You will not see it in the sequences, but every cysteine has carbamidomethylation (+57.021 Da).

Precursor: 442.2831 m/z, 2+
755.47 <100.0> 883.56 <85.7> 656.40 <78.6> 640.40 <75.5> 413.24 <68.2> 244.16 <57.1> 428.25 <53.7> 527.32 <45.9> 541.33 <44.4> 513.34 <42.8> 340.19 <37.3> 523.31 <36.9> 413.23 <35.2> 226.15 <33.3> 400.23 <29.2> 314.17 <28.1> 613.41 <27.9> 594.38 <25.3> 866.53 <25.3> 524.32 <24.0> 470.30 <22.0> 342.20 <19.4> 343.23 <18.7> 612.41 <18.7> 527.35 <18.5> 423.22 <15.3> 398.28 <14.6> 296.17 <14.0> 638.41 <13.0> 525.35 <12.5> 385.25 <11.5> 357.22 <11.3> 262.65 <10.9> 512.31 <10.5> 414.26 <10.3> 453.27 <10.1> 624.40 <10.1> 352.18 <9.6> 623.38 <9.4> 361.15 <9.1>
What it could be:
1) KVEIAVPK [99%]
Modifications: none | Elemental formula: C41H74N10O11 | Monoisotopic mass: 882.5539 Da | Cleavages seen: 6 of 7 | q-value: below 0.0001 | Protein: UvrABC system protein C (uvrC, Q9A4F3) | Protein positions: 365-372 | Residues the ladder does not order: P7-K8
What each peak is: 226.15 is y2-18, 244.16 is y2, 262.65 is b5-17^2, 314.17 is internal-EIA, 340.19 is b3-17, 342.20 is internal-VEI, 343.23 is y3, 413.24 is internal-VEIA, 414.26 is y4, 453.27 is b4-17, 470.30 is b4, 513.34 is a5, 527.35 is y5, 541.33 is b5, 612.41 is a6, 623.38 is b6-17, 640.40 is b6, 656.40 is y6, 755.47 is y7, 883.56 is precursor

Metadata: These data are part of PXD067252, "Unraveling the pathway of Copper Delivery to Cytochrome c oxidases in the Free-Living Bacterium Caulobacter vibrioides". The biological material was derived from Caulobacter vibrioides NA1000. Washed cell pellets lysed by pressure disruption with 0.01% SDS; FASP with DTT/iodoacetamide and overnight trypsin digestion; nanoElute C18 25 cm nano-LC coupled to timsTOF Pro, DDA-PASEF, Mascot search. Sample conditions: strain: NA1000; material: whole cells. The digestion used trypsin. The instrument was timsTOF Pro.